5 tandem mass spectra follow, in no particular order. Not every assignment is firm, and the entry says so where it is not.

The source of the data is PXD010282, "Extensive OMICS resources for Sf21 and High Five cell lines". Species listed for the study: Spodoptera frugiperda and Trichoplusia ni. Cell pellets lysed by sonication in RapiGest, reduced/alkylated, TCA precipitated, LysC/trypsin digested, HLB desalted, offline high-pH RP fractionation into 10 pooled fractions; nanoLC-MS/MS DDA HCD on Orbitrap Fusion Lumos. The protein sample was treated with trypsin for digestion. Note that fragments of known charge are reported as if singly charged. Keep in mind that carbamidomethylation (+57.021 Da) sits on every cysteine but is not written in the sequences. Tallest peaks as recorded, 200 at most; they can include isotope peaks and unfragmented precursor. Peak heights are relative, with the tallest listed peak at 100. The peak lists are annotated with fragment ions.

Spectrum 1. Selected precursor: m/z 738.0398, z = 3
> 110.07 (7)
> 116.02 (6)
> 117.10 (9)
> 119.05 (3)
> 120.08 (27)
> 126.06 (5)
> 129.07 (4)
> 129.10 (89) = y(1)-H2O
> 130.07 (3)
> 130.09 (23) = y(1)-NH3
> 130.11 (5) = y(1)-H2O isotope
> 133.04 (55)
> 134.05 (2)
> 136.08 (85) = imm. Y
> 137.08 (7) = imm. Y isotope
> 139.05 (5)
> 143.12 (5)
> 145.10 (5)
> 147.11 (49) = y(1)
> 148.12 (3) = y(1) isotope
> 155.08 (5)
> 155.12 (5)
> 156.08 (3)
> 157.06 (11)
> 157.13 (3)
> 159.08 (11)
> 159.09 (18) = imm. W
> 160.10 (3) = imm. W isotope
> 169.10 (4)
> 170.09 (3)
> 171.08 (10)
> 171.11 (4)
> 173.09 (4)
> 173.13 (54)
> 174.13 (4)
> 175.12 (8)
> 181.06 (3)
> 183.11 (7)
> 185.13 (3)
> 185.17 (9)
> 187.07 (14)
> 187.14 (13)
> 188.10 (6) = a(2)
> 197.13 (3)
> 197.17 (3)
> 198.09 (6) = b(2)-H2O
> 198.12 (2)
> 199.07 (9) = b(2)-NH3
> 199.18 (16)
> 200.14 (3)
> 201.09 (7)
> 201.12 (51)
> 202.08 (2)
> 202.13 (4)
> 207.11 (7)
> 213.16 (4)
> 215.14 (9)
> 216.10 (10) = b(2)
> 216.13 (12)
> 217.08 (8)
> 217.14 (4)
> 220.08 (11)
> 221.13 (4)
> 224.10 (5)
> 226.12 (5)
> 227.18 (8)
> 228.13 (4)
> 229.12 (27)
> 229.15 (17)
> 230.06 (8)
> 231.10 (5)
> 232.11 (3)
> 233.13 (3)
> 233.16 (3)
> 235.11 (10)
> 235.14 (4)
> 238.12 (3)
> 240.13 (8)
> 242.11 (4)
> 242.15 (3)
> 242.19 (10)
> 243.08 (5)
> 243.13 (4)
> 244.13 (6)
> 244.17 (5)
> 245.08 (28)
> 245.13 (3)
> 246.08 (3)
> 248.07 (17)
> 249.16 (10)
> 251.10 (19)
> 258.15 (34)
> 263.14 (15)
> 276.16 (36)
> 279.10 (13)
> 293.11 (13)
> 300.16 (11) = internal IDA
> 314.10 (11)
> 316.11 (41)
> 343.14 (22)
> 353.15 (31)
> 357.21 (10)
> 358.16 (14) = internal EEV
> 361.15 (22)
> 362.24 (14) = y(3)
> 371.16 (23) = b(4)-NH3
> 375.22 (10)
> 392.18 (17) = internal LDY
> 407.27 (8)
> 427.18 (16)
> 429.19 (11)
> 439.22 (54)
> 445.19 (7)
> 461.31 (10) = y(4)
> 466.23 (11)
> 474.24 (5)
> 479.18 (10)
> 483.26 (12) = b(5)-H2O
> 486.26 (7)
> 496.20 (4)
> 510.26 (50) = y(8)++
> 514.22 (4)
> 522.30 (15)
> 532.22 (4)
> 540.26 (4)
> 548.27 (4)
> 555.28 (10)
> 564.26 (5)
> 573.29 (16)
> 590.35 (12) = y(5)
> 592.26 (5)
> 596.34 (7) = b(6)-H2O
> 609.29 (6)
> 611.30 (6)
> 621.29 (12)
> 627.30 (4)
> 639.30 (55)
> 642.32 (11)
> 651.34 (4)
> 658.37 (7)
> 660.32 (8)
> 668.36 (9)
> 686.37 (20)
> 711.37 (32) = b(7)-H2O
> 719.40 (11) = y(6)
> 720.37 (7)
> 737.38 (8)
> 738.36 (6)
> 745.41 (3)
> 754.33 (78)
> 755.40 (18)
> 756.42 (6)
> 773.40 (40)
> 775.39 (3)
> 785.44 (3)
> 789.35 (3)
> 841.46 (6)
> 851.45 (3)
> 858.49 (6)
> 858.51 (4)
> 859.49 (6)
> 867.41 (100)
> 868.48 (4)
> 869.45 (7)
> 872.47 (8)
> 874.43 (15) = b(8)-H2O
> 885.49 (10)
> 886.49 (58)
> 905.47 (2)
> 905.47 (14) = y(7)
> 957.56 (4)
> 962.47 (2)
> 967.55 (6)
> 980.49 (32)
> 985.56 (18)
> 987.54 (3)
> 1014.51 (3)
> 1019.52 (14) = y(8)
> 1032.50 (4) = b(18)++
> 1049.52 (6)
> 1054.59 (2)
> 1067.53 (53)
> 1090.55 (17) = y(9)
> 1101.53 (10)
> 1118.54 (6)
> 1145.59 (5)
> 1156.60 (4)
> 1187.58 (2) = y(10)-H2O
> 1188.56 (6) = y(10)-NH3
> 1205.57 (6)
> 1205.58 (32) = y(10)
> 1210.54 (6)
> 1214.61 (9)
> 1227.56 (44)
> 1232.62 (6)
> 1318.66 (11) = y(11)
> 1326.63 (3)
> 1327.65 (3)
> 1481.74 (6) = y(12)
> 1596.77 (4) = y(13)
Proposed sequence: QSATLLDYIDANWEEVSKK selected as M+2, probability 0.99

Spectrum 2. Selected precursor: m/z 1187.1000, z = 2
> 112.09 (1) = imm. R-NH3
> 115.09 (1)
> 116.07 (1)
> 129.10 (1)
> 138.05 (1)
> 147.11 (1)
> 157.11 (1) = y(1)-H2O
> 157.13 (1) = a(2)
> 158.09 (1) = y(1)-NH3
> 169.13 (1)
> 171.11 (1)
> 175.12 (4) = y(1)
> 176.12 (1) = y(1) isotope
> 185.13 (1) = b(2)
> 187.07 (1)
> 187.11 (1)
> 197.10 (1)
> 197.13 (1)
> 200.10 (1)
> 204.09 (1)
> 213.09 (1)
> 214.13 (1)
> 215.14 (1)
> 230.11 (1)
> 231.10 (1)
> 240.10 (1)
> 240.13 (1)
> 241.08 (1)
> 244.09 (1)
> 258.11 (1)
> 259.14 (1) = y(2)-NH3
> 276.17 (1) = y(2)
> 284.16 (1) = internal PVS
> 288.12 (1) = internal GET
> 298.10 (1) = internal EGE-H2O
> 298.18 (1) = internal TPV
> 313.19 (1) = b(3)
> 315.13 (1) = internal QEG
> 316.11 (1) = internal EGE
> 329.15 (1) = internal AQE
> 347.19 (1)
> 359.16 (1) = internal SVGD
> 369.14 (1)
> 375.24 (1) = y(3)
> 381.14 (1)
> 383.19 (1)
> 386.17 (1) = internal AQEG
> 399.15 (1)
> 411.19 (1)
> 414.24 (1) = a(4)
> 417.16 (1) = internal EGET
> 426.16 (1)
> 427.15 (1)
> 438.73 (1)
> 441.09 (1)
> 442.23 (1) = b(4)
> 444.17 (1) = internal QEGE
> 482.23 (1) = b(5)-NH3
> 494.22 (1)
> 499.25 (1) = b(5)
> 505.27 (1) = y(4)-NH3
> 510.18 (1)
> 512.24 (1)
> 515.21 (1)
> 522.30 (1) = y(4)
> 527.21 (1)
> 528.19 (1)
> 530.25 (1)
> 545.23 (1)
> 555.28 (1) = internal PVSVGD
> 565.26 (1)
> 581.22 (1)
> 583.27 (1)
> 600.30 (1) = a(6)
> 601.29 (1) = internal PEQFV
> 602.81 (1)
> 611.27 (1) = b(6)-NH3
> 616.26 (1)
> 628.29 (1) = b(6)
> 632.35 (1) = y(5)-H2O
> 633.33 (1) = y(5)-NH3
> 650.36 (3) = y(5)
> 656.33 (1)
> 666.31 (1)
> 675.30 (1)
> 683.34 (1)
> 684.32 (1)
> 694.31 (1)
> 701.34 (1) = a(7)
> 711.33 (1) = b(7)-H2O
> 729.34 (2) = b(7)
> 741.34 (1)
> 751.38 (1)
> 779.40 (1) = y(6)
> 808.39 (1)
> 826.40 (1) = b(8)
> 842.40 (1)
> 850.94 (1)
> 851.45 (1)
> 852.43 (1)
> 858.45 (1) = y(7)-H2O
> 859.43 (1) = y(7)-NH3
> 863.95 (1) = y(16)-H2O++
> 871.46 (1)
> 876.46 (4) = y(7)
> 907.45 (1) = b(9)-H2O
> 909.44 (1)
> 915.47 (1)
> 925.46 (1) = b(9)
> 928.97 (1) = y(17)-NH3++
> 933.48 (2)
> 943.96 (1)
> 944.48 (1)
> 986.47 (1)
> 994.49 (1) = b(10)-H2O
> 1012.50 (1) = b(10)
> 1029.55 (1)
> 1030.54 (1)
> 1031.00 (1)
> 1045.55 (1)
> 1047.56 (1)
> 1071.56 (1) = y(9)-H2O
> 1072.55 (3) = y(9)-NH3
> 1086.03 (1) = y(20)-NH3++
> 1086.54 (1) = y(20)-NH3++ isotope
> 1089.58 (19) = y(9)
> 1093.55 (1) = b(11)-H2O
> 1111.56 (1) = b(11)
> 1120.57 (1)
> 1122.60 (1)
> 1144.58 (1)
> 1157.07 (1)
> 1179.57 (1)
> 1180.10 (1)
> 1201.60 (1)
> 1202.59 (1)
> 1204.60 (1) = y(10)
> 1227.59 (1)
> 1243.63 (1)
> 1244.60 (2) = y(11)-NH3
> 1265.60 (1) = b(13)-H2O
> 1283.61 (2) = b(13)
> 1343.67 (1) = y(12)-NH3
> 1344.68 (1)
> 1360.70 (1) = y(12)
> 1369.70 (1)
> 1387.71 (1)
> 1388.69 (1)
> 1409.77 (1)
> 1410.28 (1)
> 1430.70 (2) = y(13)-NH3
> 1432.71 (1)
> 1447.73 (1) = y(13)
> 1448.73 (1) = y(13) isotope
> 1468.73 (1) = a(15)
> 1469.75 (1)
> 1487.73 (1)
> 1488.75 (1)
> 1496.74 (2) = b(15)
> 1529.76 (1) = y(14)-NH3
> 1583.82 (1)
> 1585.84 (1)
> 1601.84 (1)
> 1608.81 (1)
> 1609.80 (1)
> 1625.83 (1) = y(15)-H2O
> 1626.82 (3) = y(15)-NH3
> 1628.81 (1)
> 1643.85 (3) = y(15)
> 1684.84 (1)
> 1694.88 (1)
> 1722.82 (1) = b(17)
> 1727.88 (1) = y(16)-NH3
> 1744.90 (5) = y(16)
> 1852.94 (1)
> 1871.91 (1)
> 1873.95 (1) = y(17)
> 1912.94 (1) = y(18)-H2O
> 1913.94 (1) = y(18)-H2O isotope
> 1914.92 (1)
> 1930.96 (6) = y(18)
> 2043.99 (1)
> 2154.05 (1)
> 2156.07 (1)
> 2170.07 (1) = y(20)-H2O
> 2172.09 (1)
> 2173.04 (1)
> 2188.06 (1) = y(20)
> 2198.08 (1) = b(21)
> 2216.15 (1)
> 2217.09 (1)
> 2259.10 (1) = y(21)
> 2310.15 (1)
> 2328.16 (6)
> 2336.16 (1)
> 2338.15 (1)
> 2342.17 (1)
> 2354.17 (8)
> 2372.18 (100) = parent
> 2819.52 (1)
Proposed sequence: LAQEGETPVSVGDGRPEQFVTR selected as M+1, probability 0.90

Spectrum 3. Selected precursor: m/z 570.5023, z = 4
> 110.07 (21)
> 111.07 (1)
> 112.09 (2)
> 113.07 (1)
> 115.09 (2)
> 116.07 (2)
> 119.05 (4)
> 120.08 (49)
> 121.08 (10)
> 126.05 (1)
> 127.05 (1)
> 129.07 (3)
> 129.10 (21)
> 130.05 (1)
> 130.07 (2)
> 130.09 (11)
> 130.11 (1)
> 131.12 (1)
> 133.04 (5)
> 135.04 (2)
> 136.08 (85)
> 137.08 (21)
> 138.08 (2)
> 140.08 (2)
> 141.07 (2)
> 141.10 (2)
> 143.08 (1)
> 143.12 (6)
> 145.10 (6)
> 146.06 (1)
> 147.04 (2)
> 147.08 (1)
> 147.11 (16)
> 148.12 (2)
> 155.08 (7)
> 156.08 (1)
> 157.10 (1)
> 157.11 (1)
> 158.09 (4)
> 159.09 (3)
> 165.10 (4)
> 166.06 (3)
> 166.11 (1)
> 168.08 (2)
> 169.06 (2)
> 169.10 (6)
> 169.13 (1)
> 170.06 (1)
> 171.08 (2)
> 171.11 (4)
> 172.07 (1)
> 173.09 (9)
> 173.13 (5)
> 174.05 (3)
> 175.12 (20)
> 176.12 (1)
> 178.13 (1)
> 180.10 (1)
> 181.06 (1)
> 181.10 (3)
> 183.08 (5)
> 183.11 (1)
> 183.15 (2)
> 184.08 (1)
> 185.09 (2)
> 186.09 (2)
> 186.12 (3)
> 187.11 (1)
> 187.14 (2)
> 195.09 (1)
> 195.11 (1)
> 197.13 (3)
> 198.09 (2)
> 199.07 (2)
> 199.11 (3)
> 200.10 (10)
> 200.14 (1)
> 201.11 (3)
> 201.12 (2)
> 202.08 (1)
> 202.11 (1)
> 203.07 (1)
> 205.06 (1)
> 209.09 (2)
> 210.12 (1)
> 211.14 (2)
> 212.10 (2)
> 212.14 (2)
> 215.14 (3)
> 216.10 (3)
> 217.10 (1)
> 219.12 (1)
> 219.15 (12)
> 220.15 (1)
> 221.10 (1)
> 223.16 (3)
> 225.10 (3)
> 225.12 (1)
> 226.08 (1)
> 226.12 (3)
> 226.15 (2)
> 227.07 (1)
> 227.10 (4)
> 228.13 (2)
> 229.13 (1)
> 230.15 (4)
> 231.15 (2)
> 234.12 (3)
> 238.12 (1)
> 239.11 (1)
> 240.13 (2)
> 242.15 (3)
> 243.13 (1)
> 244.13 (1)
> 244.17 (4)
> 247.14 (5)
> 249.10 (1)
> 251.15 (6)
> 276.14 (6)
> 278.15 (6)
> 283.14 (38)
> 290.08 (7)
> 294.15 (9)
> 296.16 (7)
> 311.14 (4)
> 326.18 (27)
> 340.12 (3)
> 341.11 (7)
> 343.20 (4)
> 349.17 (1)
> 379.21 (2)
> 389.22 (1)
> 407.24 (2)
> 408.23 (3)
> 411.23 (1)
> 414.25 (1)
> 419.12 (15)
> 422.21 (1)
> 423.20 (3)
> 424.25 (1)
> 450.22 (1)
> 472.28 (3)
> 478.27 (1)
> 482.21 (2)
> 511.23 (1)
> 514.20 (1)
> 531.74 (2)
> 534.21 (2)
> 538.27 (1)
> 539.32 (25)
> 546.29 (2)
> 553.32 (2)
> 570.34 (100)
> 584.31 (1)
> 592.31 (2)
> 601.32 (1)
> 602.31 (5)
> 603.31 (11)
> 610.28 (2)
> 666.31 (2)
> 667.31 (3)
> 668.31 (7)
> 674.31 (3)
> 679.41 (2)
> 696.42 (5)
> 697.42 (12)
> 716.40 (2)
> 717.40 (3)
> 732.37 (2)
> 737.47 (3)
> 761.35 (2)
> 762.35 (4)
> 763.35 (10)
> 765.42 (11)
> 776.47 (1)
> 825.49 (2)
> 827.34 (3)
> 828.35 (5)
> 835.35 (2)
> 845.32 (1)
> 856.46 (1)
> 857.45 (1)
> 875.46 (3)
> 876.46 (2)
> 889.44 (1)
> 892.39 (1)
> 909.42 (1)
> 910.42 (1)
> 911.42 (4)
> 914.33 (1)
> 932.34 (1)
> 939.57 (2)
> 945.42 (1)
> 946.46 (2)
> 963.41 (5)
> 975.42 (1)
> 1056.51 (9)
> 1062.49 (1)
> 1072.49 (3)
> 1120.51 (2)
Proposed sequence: none found

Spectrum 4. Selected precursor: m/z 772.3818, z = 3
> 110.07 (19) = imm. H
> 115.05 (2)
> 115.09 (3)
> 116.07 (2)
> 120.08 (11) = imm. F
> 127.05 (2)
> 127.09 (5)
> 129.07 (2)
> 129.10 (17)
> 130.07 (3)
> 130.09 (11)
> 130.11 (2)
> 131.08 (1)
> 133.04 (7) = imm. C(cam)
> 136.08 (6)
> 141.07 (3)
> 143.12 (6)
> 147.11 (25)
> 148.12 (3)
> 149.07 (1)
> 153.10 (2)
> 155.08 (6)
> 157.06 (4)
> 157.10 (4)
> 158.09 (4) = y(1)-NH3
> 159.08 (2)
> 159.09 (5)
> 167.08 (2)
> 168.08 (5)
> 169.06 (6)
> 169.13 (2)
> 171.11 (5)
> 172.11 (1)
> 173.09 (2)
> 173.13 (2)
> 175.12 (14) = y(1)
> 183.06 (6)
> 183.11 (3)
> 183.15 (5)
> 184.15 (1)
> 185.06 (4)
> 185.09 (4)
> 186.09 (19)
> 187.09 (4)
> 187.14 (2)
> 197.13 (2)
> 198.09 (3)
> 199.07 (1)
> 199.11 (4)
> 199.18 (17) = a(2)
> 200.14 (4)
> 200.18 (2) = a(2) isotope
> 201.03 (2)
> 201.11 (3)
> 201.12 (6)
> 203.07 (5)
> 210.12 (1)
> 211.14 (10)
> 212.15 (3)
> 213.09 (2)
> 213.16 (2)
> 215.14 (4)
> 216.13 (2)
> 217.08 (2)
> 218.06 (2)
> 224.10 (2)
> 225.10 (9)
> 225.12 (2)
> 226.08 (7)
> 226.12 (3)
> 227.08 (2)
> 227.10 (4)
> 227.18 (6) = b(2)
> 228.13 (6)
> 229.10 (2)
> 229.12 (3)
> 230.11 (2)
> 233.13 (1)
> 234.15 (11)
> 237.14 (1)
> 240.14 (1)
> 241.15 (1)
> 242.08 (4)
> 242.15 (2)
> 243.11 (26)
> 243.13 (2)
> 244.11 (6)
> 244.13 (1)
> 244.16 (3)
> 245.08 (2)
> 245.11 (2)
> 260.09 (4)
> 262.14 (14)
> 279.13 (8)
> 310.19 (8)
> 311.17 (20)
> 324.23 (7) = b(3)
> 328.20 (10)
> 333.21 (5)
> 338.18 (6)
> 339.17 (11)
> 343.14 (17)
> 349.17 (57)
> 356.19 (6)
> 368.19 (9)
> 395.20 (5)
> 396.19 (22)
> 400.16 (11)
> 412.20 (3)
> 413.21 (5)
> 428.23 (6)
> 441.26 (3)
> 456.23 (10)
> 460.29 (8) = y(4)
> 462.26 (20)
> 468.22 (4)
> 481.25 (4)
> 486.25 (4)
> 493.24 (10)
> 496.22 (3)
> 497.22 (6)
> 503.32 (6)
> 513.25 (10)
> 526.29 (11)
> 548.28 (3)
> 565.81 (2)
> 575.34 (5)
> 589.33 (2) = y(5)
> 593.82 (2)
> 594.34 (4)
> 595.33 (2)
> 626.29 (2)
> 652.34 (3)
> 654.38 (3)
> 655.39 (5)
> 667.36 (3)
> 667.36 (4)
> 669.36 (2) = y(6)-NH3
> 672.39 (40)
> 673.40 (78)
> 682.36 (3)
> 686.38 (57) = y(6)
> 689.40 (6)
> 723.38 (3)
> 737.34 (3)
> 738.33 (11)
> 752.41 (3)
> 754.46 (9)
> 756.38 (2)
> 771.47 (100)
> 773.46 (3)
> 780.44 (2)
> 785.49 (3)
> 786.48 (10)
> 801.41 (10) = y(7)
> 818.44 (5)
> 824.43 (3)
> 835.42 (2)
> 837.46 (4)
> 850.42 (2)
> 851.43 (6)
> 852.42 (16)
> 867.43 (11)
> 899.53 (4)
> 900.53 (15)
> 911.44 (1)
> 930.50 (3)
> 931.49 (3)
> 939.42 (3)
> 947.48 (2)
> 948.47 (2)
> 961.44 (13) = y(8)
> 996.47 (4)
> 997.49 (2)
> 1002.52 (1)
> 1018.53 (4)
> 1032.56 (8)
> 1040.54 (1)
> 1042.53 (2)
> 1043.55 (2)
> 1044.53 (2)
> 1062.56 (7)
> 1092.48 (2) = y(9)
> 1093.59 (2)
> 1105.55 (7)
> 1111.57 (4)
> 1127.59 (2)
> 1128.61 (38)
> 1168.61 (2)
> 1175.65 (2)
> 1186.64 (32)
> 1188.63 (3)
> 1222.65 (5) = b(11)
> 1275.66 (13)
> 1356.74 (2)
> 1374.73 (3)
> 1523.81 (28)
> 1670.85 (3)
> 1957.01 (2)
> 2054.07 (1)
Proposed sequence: LLPVHFLSADEMCDPESVVR selected as M+1, probability 0.90

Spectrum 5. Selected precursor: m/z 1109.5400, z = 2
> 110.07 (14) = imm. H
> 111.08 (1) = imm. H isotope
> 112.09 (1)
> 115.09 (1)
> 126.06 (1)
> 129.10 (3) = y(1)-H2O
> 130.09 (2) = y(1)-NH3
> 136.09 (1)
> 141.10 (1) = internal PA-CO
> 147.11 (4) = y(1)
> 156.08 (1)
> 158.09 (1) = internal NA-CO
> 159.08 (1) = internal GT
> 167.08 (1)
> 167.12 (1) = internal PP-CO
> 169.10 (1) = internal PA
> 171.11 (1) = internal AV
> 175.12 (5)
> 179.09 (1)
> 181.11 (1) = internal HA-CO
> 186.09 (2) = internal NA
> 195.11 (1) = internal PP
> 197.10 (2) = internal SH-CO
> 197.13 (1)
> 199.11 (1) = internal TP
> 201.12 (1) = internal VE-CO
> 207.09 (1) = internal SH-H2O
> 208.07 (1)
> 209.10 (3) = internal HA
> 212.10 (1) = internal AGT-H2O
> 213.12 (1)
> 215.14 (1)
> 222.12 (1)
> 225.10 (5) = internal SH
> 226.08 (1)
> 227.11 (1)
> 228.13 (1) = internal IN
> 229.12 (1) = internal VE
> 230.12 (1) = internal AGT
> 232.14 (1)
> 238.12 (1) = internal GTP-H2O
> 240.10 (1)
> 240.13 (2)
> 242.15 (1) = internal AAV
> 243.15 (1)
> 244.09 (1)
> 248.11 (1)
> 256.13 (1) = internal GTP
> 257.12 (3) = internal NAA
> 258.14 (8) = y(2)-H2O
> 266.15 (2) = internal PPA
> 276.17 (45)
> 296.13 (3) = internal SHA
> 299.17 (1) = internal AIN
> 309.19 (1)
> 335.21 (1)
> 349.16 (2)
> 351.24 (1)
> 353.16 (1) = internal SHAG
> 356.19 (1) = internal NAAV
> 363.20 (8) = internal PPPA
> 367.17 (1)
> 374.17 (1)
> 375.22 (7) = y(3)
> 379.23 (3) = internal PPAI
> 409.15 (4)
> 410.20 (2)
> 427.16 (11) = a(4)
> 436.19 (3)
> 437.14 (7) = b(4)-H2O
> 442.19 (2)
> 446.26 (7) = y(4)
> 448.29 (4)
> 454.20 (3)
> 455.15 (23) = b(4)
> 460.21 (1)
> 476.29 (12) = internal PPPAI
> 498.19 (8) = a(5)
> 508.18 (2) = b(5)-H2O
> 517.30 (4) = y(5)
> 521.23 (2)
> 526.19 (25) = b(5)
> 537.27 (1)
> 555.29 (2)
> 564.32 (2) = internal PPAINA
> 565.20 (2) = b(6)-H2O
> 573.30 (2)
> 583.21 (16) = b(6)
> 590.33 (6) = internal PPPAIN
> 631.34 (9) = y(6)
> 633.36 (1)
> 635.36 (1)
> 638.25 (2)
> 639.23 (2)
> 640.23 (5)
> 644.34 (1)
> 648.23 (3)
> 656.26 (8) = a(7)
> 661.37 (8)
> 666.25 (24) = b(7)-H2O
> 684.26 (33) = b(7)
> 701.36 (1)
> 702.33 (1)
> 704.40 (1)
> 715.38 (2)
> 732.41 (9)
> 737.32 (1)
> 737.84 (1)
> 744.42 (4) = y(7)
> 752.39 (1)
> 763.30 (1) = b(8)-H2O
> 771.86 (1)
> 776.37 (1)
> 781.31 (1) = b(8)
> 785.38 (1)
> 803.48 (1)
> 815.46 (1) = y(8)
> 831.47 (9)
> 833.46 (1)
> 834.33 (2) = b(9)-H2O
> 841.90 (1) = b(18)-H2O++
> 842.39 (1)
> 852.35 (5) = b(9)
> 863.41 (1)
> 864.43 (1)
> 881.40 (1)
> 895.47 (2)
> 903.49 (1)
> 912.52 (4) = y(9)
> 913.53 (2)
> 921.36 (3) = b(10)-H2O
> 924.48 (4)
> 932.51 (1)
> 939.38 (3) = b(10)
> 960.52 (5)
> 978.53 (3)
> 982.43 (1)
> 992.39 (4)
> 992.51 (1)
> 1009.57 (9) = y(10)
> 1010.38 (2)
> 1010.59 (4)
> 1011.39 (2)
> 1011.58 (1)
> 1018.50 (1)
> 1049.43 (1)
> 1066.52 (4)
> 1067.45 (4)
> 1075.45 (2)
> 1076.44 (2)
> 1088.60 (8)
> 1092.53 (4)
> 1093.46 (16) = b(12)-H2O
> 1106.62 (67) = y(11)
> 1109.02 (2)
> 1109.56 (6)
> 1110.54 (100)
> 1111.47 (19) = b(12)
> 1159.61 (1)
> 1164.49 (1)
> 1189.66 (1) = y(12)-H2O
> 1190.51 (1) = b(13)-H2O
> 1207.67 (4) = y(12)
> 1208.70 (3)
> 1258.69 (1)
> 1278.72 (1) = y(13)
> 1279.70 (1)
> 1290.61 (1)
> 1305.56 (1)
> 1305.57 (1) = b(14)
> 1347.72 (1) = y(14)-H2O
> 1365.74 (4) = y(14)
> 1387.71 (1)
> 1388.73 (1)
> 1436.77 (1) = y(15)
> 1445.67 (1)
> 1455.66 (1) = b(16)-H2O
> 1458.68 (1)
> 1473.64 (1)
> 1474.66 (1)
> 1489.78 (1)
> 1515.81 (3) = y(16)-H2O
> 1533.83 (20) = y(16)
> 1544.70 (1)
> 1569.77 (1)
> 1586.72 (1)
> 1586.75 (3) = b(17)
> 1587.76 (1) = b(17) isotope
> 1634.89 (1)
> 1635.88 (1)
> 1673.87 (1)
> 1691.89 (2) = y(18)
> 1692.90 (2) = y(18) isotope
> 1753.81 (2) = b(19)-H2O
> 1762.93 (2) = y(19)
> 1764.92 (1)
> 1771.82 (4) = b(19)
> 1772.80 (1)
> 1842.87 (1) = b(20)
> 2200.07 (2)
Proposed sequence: DDSHAGTPASATPPPAINAAVEK selected as M+1, probability 0.99